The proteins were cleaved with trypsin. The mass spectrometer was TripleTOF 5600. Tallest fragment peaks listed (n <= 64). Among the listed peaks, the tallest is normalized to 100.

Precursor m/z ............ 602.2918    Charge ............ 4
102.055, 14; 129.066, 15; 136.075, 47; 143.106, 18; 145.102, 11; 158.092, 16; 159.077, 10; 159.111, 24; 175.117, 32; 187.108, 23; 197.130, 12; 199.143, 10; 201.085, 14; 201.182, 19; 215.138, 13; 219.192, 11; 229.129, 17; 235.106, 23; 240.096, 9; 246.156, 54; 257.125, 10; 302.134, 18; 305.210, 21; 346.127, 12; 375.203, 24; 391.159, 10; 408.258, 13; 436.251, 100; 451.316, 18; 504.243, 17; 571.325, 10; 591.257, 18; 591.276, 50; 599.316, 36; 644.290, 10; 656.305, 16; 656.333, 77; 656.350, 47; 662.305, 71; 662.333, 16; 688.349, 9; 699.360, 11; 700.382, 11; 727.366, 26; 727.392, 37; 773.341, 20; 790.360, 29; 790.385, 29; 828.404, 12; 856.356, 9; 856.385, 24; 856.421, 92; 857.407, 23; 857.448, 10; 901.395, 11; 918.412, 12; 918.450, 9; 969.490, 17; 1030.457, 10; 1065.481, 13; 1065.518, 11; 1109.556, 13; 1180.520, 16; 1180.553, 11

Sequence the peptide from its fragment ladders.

The precursor m/z of 602.2918 at charge 4+ translates to a neutral mass of 2405.138 Da.

The y ladder begins at 19.018 (water plus a proton) and is read from the C-terminus:
y1 175.117: +156.099 = R
y2 246.156: +71.039 = A
y3 375.203: +129.047 = E
y4 504.243: +129.040 = E
y5 591.276: +87.033 = S
y6 662.305: +71.029 = A
y7 790.360: +128.055 = Q
y8 918.412: +128.052 = Q
y9 1065.481: +147.069 = F
y10 1180.520: +115.039 = D
Subtracting the last y ion from MH+: 1225.63 = a gap, not read here

b series read N-terminus first; origin at a proton (1.007):
b1 436.251: +435.244 = M with the terminal +304.21
b2 599.316: +163.065 = Y
b3 656.333: +57.017 = G
b4 727.366: +71.033 = A
b5 856.421: +129.055 = E
b6 969.490: +113.069 = L/I

The complement of y 1180.520 lies 257.14 from b 969.490: a gap, perhaps R + T

From these steps alone: [iTRAQ8plex]-MYGAEL[257.14]DFQQASEEAR. L = Leu or Ile.

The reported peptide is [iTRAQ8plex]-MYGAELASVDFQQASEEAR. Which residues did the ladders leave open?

ASV weighs 257.138, for the gap of 257.14.
Peptide mass: 2405.148 Da (calculated).

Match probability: 0.99
Labelled peaks: y1 (175.12), y2 (246.16), y3 (375.20), y4 (504.24), y5 (591.28), y6 (662.31), y7 (790.36), y8 (918.41), y9 (1065.48), y10 (1180.52), b1 (436.25), b2 (599.32), b3 (656.33), b4 (727.37), b5 (856.42), b6 (969.49), y1-NH3 (158.09), y2-NH3 (229.13), y6-H2O (644.29), y7-NH3 (773.34), y8-NH3 (901.40), b8-H2O (1109.56), a1 (408.26), a2 (571.33), GA internal (129.07), AS internal (159.08), SV-CO internal (159.11), SV internal (187.11), AE internal (201.09), QQ internal (257.13), SVD internal (302.13), DFQ internal (391.16), Imm-E (102.06), Imm-Y (136.08), cleaved tag (305.21)